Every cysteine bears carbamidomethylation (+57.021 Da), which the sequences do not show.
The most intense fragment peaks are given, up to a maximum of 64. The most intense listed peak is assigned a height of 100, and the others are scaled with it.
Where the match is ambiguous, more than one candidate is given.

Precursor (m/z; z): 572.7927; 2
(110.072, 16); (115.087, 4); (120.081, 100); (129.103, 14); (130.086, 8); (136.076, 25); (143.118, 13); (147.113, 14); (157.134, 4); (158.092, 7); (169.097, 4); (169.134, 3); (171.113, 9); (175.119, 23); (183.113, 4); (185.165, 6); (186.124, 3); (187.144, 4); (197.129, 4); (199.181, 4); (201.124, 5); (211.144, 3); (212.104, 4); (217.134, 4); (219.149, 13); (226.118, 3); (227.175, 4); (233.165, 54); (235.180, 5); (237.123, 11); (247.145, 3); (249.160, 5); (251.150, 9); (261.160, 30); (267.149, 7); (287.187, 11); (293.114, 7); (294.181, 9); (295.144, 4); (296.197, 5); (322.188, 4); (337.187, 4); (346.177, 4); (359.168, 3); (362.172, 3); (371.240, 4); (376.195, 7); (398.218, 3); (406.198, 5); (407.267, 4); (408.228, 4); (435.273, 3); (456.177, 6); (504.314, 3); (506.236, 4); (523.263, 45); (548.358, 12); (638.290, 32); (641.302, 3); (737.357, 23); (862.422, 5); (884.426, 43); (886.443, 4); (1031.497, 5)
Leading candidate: LFFVDFGGSR (0.99)
PTMs: none | Molecular formula: C55H77N13O14 | Theoretical neutral mass: 1143.5713 Da | Mass error: -0.4 ppm | Measured neutral mass: 1143.571 Da
Ions assigned:
| m/z | ion |
|---|---|
| 120.081 | Imm-F |
| 158.092 | y1-NH3 |
| 175.119 | y1 |
| 219.149 | internal FV-CO |
| 233.165 | a2 |
| 247.145 | internal FV |
| 261.160 | b2 |
| 267.149 | internal FF-CO |
| 295.144 | internal FF |
| 359.168 | y4-NH3 |
| 362.172 | internal FVD |
| 376.195 | y4 |
| 408.228 | b3 |
| 506.236 | y5-NH3 |
| 523.263 | y5 |
| 638.290 | y6 |
| 737.357 | y7 |
| 884.426 | y8 |
| 1031.497 | y9 |

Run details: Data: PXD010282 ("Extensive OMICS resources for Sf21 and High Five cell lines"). The study covers Spodoptera frugiperda and Trichoplusia ni. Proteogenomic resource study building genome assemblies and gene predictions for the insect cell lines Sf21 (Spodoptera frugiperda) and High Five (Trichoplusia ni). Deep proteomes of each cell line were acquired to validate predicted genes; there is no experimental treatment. The enzyme used for digestion was trypsin. Note that fragments of known charge are reported as if singly charged.